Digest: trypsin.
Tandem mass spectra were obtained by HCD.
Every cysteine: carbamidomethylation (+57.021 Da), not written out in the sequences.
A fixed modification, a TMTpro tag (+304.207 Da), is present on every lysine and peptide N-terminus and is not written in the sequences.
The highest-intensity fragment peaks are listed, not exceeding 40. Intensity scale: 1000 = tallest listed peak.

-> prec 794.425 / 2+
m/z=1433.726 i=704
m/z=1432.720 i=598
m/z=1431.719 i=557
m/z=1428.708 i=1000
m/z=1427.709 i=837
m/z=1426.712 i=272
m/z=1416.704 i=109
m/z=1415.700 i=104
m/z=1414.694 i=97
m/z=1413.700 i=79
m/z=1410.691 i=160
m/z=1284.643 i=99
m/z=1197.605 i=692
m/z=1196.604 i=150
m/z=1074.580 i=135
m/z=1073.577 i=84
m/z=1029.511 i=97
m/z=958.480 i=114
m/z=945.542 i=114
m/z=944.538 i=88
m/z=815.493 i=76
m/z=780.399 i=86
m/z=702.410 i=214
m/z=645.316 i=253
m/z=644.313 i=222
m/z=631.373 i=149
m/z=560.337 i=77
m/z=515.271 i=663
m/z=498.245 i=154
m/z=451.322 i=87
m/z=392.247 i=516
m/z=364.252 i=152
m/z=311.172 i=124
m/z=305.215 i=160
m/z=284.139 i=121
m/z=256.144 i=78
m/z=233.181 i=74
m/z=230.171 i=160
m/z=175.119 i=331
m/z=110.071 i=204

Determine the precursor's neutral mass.
Evaluating 2 × (m/z − 1.00728) gives 1586.835 Da.

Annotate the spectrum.
175.119 (y1), 515.271 (y4), 644.313 (y5), 1196.604 (y11), 392.247 (b1), 560.337 (b3), 631.373 (b4), 702.410 (b5), 815.493 (b6), 944.538 (b7), 1073.577 (b8), 498.245 (y4-NH3), 364.252 (a1), 311.172 (int(PAAA)), 305.215 (cleaved tag)

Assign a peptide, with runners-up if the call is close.
#1 SPAAAIEEPWGR, probability 99%

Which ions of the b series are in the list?
b1, b3, b4, b5, b6, b7 and b8.

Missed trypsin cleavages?
None present.

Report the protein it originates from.
Armadillo repeat-containing protein 5 (ARMC5, Q96C12), residues 510 to 521.

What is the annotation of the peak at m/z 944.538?
m/z 944.538 is b7: the first 7 residues (SPAAAIE), charge 1+.